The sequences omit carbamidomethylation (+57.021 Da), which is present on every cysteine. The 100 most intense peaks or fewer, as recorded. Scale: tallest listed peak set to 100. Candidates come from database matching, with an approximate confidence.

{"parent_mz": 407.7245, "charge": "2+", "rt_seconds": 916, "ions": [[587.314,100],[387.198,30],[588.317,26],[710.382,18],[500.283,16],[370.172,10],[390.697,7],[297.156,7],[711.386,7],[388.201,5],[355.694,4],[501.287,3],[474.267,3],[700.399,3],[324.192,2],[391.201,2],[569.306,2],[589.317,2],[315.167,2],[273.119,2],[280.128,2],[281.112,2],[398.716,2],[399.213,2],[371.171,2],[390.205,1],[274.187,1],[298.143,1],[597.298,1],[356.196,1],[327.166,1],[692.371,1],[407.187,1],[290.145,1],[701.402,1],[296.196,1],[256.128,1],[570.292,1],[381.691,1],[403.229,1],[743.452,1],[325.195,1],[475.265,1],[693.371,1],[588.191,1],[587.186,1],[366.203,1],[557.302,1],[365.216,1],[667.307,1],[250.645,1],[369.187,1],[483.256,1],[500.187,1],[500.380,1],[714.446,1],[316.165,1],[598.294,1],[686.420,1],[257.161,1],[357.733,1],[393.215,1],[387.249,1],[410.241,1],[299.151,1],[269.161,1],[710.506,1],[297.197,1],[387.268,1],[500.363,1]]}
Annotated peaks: y4++ = 250.645 | y2-NH3 = 273.119 | y2 = 290.145 | b3-H2O = 297.156 | b3-NH3 = 298.143 | b3 = 315.167 | y3-H2O = 369.187 | y3-NH3 = 370.172 | y3 = 387.198 | y3 isotope = 388.201 | precursor-H2O++ = 398.716 | precursor-NH3++ = 399.213 | b4-H2O = 410.241 | y4-NH3 = 483.256 | y4 = 500.283 | y4 isotope = 501.287 | y5-H2O = 569.306 | y5-NH3 = 570.292 | y5 = 587.314 | y5 isotope = 588.317 | y5 2nd isotope = 589.317 | y6 = 700.399 | y6 isotope = 701.402
Possible identities:
* NLSLPDR (firm)
Modifications: none | Chemical formula: C34H59N11O12 | Calculated monoisotopic mass: 813.4345 Da | Mass error: -0.0 ppm | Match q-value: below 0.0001 | Order not fixed by the main ion series: D6-R7

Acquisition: Sample source (organism): Myxococcus xanthus. The study asks how the diguanylate cyclase DmxA is recruited to the cell division site in Myxococcus xanthus and how its cytokinesis-timed c-di-GMP burst yields phenotypically similar daughter cells. Proximity labelling with miniTurbo-tagged baits (DmxA, FtsK) versus an sfGFP-miniTurbo control was used in cephalexin-treated cells to find divisome partners. Digestion was done with trypsin. MS2 spectra: HCD, acquired on Orbitrap Exploris 480.